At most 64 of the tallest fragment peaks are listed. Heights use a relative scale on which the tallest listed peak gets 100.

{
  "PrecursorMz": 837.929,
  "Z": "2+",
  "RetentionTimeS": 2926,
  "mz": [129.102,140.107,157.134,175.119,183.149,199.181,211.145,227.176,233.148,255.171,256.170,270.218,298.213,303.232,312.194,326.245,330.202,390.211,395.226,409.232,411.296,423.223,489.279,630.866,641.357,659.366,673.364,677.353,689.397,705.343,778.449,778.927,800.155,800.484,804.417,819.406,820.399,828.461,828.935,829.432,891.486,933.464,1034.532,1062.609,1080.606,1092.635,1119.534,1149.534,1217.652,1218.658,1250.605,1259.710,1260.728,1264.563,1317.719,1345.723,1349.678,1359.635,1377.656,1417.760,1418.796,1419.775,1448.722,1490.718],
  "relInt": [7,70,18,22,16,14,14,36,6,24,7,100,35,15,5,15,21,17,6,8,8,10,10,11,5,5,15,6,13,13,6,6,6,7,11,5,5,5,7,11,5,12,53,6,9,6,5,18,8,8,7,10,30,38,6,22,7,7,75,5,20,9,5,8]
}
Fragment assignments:
ion	m/z
a1	157.13
y1	175.12
int IL-CO	199.18
int IL	227.18
a2	270.22
b2	298.21
y3	390.21
b3	411.30
y4	489.28
b5	641.36
y6	689.40
y7	804.42
precursor-H2O++	828.94
precursor-NH3++	829.43
y8	933.46
y10	1149.53
y11	1264.56
y12-H2O	1359.64
y12	1377.66
y13	1490.72
Leading candidate: K[+56.0262]ILDDTEDTVVSQR
Confidence in the match: highly likely
Modified residues: propionylation on K1
Intensity explained: 46%
Bonds covered: 11 of 13
Protein: RNA-binding protein 34 (RBM34, P42696)
Location: 156-169
Neutral mass: 1673.843 Da
Order taken from the database: T9-V10, S12-Q13

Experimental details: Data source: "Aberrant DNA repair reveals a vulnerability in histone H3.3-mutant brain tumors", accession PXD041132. The origin of the sample is Homo sapiens. Sample conditions: strain: U2OS; material: cells (histone gel bands from total extract). Protease used: trypsin. Precursors were fragmented using HCD; instrument: Q Exactive HF.